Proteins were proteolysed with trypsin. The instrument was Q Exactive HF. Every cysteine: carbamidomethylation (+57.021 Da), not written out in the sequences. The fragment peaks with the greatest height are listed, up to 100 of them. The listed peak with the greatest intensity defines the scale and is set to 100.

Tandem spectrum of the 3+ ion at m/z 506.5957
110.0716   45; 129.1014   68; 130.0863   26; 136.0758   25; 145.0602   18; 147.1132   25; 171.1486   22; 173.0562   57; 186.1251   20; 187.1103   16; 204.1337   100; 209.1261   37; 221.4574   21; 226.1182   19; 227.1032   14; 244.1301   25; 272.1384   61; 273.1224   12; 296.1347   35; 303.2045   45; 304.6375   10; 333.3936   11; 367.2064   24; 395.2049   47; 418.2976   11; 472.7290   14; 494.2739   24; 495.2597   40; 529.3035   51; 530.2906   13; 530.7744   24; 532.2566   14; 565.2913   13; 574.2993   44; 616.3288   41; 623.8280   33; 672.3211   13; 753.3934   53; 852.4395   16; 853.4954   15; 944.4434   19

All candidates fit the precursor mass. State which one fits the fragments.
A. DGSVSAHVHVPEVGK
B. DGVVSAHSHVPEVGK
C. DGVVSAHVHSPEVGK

The answer is C. Matched fragment ions of the b and y series: 5 for A, 9 for B and 11 for C.

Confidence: confident, 99%
Fragment annotation:
110.0716  imm H
129.1014  y1-H2O
130.0863  y1-NH3
145.0602  a2
147.1132  y1
173.0562  b2
186.1251  y2-H2O
187.1103  y2-NH3
204.1337  y2
227.1032  internal PE
244.1301  a3
296.1347  internal SAH
303.2045  y3
395.2049  internal VSAH
495.2597  y9(2+)
529.3035  y5
530.7744  y10(2+)
565.2913  y11-H2O(2+)
574.2993  y11(2+)
616.3288  y6
623.8280  y12(2+)
753.3934  y7